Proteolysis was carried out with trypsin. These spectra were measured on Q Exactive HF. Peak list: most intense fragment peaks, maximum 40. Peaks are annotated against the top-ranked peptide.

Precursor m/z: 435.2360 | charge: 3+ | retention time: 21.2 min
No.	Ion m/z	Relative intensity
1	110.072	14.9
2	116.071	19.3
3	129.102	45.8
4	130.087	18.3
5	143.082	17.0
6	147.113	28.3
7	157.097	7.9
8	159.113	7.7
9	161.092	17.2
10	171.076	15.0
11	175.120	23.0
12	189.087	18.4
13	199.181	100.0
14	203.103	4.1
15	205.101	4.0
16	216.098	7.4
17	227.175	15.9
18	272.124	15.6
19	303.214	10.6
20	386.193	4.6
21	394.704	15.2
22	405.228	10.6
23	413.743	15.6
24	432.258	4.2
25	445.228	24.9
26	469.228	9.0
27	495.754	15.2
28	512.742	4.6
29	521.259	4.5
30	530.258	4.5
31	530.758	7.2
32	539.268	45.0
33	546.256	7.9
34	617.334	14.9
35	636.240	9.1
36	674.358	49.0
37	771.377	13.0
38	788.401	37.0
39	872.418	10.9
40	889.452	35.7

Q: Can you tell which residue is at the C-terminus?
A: The residue is lysine (K).

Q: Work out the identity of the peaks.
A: y1 +K 147.113, y2 +R 303.214, y3 +E 432.258, y5 +GQ 617.334, y6 +G 674.358, y7 +N 788.401, y7^2 394.704, y8 +T 889.452, y8^2 445.228, y9^2 +T 495.754, y10^2 +S 539.268, b2 +II 227.175, y1-H2O 129.102, y1-NH3 130.087, y7-NH3 771.377, y7-NH3^2 386.193, y8-NH3 872.418, y10-H2O^2 530.258, y10-NH3^2 530.758, a2 199.181, internal-ST-CO 161.092, internal-ST-H2O 171.076, internal-ST 189.087, internal-TT 203.103, internal-TN 216.098

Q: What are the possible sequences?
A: IISTTNGGQERK (confidence 99%)

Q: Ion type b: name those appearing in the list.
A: b2.

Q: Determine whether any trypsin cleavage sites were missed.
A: Missed sites: 1, after R11.